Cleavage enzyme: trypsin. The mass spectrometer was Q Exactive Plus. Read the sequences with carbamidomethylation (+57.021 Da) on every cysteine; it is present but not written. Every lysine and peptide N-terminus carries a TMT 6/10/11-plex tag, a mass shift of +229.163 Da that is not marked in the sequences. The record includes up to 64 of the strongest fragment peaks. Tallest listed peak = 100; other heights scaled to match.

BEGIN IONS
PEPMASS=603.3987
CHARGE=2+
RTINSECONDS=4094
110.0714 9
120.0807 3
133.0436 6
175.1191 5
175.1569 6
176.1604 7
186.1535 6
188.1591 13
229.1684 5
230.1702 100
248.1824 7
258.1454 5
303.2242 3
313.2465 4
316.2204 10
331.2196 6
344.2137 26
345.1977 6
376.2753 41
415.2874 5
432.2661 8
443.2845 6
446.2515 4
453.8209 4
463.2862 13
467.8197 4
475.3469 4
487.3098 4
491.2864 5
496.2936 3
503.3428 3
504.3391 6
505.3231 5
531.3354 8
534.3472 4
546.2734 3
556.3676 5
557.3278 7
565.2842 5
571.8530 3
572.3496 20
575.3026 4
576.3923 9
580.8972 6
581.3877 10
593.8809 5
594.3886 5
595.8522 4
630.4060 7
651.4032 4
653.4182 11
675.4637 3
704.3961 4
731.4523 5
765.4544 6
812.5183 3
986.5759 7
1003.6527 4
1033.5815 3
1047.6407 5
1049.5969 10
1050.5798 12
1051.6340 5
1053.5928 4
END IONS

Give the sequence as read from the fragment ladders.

The precursor m/z of 603.3987 at charge 2+ translates to a neutral mass of 1204.783 Da.

y series, C-terminal end first, starting from the mass of water plus a proton (19.018):
y1 376.2753: +357.2575 = K(+229.16)
y2 475.3469: +99.0716 = V
y3 576.3923: +101.0454 = T
y4 675.4637: +99.0714 = V
Beyond the last y ion, up to the whole peptide (MH+): 530.33 = an unassigned stretch

b ladder, starting at 1.007 for a proton, read from the N-terminus:
b1 331.2196: +330.2123 = T with the terminal +229.16
b2 432.2661: +101.0465 = T
b3 531.3354: +99.0693 = V
b4 630.4060: +99.0706 = V
b5 731.4523: +101.0463 = T
The whole peptide (MH+ - H2O) lies 456.33 above the last b ion, matching a gap that could be K(+229.16) + V

The assignment is TTVVTVK, and calculation gives its mass as 1204.780 Da.

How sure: near certain, 99%
Labelled peaks: {"tag ion": 230.17, "y1": 376.28, "y3": 576.39, "b2": 432.27, "b3": 531.34, "b4": 630.41, "b1": 331.22, "p-H2O²⁺": 594.39, "b5": 731.45, "y2": 475.35, "y4": 675.46, "a3": 503.34, "a1": 303.22, "b6-H2O": 812.52}